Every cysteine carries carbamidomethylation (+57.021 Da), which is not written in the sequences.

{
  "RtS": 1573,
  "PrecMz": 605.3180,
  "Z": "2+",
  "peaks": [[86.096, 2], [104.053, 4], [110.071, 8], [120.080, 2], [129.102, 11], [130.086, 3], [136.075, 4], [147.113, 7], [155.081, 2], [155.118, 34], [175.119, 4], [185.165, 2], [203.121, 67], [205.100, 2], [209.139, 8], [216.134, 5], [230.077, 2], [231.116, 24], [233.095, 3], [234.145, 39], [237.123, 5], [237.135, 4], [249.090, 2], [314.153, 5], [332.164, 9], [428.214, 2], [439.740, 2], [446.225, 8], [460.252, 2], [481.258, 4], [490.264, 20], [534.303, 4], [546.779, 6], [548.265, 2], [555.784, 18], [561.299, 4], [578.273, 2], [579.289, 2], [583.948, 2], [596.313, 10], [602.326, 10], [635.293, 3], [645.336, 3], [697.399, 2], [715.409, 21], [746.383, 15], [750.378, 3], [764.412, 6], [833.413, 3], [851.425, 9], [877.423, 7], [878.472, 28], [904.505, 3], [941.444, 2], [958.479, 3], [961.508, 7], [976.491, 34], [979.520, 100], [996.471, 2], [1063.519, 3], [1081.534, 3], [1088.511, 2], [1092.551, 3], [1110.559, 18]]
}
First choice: VMTYLRPDSK
Posterior probability: 0.99
Calculated monoisotopic mass: 1208.6223 Da; Precursor error: -0.7 ppm; Bond coverage: 8 of 9; Organism: Prevotella intermedia; Stretches of unproven order: P7-D8
Ions assigned: 86.10 is Imm-L/I | 104.05 is Imm-M | 129.10 is y1-H2O | 130.09 is y1-NH3 | 136.08 is Imm-Y | 147.11 is y1 | 203.12 is a2 | 205.10 is internal-MT-CO | 216.13 is y2-H2O | 231.12 is b2 | 233.10 is internal-MT | 234.15 is y2 | 314.15 is b3-H2O | 332.16 is b3 | 428.21 is y4-H2O | 439.74 is y7 2+ | 446.23 is y4 | 481.26 is y8-H2O 2+ | 490.26 is y8 2+ | 534.30 is internal-TYLR | 546.78 is y9-H2O 2+ | 555.78 is y9 2+ | 596.31 is parent-H2O 2+ | 602.33 is y5 | 697.40 is y6-H2O | 715.41 is y6 | 764.41 is b6 | 878.47 is y7 | 958.48 is b8-H2O | 961.51 is y8-H2O | 976.49 is b8 | 979.52 is y8 | 1063.52 is b9 | 1092.55 is y9-H2O | 1110.56 is y9

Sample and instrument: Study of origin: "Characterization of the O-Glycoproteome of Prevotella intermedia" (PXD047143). Sample species: Prevotella intermedia ATCC 25611 = DSM 20706. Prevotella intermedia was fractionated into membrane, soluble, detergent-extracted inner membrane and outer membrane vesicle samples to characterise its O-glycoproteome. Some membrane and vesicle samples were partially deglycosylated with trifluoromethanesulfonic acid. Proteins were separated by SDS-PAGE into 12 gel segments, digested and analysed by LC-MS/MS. The sample: strain: ATCC 25611. Proteolysis was carried out with trypsin. MS/MS acquired on Orbitrap Fusion Lumos.